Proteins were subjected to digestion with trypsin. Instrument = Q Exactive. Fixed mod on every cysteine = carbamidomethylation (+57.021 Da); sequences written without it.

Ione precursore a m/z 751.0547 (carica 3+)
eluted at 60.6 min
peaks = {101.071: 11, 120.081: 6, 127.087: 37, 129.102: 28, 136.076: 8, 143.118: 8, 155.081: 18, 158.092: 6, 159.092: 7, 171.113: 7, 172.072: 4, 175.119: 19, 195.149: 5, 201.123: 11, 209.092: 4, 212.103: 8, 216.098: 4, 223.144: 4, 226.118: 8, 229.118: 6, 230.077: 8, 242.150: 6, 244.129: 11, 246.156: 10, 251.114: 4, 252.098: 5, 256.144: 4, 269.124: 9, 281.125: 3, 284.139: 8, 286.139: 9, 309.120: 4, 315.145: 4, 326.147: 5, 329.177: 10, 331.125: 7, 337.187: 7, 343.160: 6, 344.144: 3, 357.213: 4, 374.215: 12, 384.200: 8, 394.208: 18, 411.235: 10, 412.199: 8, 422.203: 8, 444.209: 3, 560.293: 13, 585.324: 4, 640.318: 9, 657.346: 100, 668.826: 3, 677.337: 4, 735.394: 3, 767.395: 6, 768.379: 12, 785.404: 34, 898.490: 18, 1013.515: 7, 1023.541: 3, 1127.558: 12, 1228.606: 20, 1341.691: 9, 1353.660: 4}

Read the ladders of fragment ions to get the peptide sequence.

The neutral mass calculated from the precursor m/z 751.0547 and charge 3+ is 2250.142 Da.

y series, C-terminal end first, starting from the mass of water plus a proton (19.018):
y1 175.119: +156.101 = R
y2 246.156: +71.037 = A
y3 374.215: +128.059 = Q
y4 560.293: +186.078 = W
y5 657.346: +97.053 = P
y6 785.404: +128.058 = Q
y7 898.490: +113.086 = L/I
y8 1013.515: +115.025 = D
y9 1127.558: +114.043 = N
y10 1228.606: +101.048 = T
y11 1341.691: +113.085 = L/I
Between the last y ion and the whole peptide (MH+): 909.46 = an unread stretch

b ions: N-terminus first, starting mass one proton (1.007):
b2 155.081: +154.074 = maybe G + P; order not shown
b3 269.124: +114.043 = N
b4 326.147: +57.023 = G
b ion 1023.541: +697.394 = an unread stretch
b ion 1353.660: +330.119 = an unread stretch

b 326.147 plus y 1341.691 differs from the neutral mass plus two protons by 584.32 = an unread stretch

Combined: [gap 154.074]NG[gap 584.32]LTNDLQPWQAR. These steps give only the mass of each gap. Each L may be isoleucine.

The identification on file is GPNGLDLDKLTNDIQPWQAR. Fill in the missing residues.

The gap of 154.074 is GP, calculated 154.074.
The gap of 584.32 is LDLDK, calculated 584.317.
Calculated mass 2250.139 Da; observed 2250.142 Da.

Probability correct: 0.99
Ions assigned: 175.119 y1, 246.156 y2, 374.215 y3, 560.293 y4, 657.346 y5, 329.177 y5²⁺, 785.404 y6, 898.490 y7, 1013.515 y8, 1127.558 y9, 1228.606 y10, 1341.691 y11, 735.394 y12²⁺, 155.081 b2, 269.124 b3, 326.147 b4, 1023.541 b10, 1353.660 b13, 677.337 b13²⁺, 158.092 y1-NH3, 640.318 y5-NH3, 768.379 y6-NH3, 251.114 b3-H2O, 252.098 b3-NH3, 309.120 b4-NH3, 422.203 b5-NH3, 668.826 b13-NH3²⁺, 127.087 a2, 143.118 internal GL-CO, 171.113 internal GL, 172.072 internal NG, 201.123 internal LD-CO, 212.103 internal PN, 216.098 internal TN, 226.118 internal QP, 229.118 internal LD, 230.077 internal ND, 242.150 internal IQ, 244.129 internal DK, 256.144 internal PW-CO, 284.139 internal PW, 286.139 internal GLD, 315.145 internal WQ, 331.125 internal TND, 343.160 internal NDI, 344.144 internal DLD, 357.213 internal LDK, 412.199 internal QPW, 444.209 internal LTND, 101.071 immonium Q, 159.092 immonium W